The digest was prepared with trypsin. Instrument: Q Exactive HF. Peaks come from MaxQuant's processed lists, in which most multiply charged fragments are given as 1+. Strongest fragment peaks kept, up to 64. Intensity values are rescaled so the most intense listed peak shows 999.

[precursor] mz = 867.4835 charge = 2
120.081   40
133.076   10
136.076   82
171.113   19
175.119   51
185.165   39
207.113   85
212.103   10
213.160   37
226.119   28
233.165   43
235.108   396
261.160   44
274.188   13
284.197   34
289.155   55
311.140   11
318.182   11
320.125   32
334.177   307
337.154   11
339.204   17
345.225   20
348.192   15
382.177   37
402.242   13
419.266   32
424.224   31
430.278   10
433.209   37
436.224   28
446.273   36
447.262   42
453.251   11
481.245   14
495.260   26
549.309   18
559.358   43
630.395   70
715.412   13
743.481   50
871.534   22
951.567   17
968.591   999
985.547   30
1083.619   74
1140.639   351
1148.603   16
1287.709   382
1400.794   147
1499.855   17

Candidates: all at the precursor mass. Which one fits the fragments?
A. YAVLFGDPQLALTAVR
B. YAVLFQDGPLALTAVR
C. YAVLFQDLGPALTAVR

Answer: A, YAVLFGDPQLALTAVR. b and y ions that find a matching peak: 17 for A, 14 for B and 13 for C.

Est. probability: 99%
Fragment matches: 120.081 is F immonium, 136.076 is Y immonium, 171.113 is internal-AV, 175.119 is y1, 185.165 is internal-VL-CO, 207.113 is a2, 213.160 is internal-VL, 226.119 is internal-PQ, 233.165 is internal-LF-CO, 235.108 is b2, 261.160 is internal-LF, 274.188 is y2, 284.197 is internal-AVL, 318.182 is internal-LFG, 320.125 is internal-FGD, 334.177 is b3, 339.204 is internal-PQL, 345.225 is y3, 419.266 is a4, 433.209 is internal-LFGD, 446.273 is y4, 447.262 is b4, 559.358 is y5, 630.395 is y6, 743.481 is y7, 871.534 is y8, 951.567 is y9-NH3, 968.591 is y9, 1083.619 is y10, 1140.639 is y11, 1287.709 is y12, 1400.794 is y13, 1499.855 is y14